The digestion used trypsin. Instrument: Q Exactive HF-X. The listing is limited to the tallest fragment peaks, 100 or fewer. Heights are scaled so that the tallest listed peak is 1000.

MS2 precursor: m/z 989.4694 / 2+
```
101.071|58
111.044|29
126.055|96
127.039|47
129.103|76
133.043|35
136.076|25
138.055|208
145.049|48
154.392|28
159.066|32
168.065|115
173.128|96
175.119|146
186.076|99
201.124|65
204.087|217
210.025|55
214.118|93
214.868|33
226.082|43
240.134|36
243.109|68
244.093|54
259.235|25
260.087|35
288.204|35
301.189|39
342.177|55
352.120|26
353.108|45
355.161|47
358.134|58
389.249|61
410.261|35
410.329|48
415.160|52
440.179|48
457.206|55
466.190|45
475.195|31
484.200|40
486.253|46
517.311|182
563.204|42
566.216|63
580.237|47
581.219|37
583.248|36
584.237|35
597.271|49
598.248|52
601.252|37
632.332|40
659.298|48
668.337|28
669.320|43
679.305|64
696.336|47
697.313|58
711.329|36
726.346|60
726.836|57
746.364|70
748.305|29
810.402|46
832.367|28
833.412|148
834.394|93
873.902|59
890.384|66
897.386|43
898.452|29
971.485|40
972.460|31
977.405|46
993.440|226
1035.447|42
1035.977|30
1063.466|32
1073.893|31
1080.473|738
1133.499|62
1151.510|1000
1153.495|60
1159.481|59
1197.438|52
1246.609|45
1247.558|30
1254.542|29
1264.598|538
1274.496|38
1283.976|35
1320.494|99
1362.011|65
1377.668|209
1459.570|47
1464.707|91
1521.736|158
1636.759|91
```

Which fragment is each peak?
101.071 -> Imm-Q, 133.043 -> Imm-C(cam), 173.128 -> int SL-CO, 175.119 -> y1, 201.124 -> int SL, 214.118 -> b2, 243.109 -> int NQ, 244.093 -> int QD, 260.087 -> int DGS, 288.204 -> y2, 342.177 -> b3, 358.134 -> int NQD, 389.249 -> y3, 415.160 -> int NQDG, 440.179 -> b4-NH3, 457.206 -> b4, 517.311 -> y4, 583.248 -> b6-H2O, 584.237 -> b6-NH3, 601.252 -> b6, 632.332 -> y5, 696.336 -> b7-H2O, 697.313 -> b7-NH3, 810.402 -> b8-NH3, 833.412 -> y7, 873.902 -> y16-H2O++, 898.452 -> b9, 993.440 -> y8, 1080.473 -> y9, 1133.499 -> y10-H2O, 1151.510 -> y10, 1247.558 -> y11-NH3, 1264.598 -> y11, 1377.668 -> y12, 1464.707 -> y13, 1521.736 -> y14, 1636.759 -> y15

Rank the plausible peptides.
- VNQDGSLLASC[Carbamidomethyl]SNDQTLR (prob. 99%)